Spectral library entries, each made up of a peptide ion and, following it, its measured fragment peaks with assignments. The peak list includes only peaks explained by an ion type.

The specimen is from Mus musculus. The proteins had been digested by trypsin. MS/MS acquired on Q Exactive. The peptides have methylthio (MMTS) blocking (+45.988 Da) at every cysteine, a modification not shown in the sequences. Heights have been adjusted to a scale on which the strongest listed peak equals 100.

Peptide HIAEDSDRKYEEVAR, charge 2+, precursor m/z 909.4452
* 900.936|100 [precursor-NH3^2]
* 900.438|51 [precursor-H2O^2]
* 223.156|46 [a2]
* 251.151|36 [b2]
* 175.119|31 [y1]
* 626.819|30 [y10^2]
* 345.225|23 [y3]
* 474.268|22 [y4]
* 1050.559|22 [y8]
* 768.317|21 [b7]
* 566.257|20 [b5]
* 1550.701|16 [y13-NH3]
* 894.465|14 [y7]
* 525.788|14 [y8^2]
* 684.831|11 [y11^2 M+1]
* 1344.615|11 [b11]
* 784.370|11 [y13^2]
* 1643.777|11 [b14]
* 1473.668|10 [b12]
* 1235.620|9 [y10-NH3]
* 304.177|9 [b3-H2O]
* 684.331|9 [y11^2]
* 766.372|5 [y6]
* 1252.620|5 [y10]
* 246.157|5 [y2]
* 322.191|4 [b3]
* 1662.805|4 [y14-H2O]
* 451.230|4 [b4]
* 840.919|4 [y14^2]
* 517.273|3 [y8-NH3^2]
Confidence: very high, 99%